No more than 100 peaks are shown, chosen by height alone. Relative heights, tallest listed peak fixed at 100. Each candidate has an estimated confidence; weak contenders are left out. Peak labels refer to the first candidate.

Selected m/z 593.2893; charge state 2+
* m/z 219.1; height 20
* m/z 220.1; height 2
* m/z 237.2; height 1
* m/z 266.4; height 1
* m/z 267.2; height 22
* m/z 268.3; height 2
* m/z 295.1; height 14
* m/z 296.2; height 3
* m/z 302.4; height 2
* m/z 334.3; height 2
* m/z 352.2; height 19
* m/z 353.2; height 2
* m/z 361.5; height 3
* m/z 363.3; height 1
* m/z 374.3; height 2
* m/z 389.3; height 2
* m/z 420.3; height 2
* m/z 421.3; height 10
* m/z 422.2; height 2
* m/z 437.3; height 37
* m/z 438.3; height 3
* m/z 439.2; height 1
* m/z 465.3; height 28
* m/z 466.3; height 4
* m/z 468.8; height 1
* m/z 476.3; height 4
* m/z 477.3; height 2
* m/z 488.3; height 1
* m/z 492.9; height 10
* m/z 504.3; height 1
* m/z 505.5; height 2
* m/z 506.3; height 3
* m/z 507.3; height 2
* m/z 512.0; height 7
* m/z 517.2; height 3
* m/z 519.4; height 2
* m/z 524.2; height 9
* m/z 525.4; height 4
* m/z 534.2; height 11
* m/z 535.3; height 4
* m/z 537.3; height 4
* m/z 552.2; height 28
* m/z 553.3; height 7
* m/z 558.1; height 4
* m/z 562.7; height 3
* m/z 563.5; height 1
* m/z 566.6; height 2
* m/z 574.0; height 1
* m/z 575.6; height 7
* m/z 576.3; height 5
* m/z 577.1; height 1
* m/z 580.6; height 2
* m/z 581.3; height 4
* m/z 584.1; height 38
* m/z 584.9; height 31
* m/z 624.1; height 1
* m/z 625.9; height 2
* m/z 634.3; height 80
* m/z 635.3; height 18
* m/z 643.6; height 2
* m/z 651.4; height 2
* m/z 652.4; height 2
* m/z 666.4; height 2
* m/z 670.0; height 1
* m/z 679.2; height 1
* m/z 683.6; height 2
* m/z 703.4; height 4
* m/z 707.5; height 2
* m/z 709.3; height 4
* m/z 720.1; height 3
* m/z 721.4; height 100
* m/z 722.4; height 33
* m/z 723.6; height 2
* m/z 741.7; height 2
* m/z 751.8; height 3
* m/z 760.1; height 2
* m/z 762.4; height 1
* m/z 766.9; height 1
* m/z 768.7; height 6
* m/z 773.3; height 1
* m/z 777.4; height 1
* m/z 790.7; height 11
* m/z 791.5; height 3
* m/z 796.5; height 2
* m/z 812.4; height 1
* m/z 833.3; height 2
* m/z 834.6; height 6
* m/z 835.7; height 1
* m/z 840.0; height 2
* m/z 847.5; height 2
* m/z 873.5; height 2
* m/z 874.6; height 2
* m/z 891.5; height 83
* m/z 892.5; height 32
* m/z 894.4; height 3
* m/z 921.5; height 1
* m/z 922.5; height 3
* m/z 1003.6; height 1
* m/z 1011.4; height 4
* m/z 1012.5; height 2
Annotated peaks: 374.3 y3 +AQR | 537.3 y4 +Y | 634.3 y5 +P | 721.4 y6 +S | 834.6 y7 +L | 891.5 y8 +G | 295.1 b2 +YM | 352.2 b3 +G | 465.3 b4 +L | 552.2 b5 +S | 1011.4 b9 | 703.4 y6-H2O | 873.5 y8-H2O | 334.3 b3-H2O | 534.2 b5-H2O | 267.2 a2 | 524.2 a5 | 437.3 a4 or y8-H2O²⁺ | 584.1 precursor-H2O²⁺ | 353.2 b3 M+1 | 466.3 b4 M+1 | 535.3 b5-H2O M+1 | 553.3 b5 M+1 | 635.3 y5 M+1 | 722.4 y6 M+1 | 835.7 y7 M+1 | 892.5 y8 M+1 | 1012.5 b9 M+1
Possible sequences: {"YMGLSPYAQR": "99%"}
Molecular formula: C53H80N14O15S | Share of listed intensity explained: 72% | Residues the ladder does not order: Y1-M2, A8-Q9

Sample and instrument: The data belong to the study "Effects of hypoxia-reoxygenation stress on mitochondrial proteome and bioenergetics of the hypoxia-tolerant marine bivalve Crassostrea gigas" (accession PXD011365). The sample is from Magallana gigas. Sample conditions: material: gill mitochondria; extract: phosphoprotein-enriched mitochondrial proteins. For digestion, trypsin was used. Fragment tolerance: 0.5 m/z.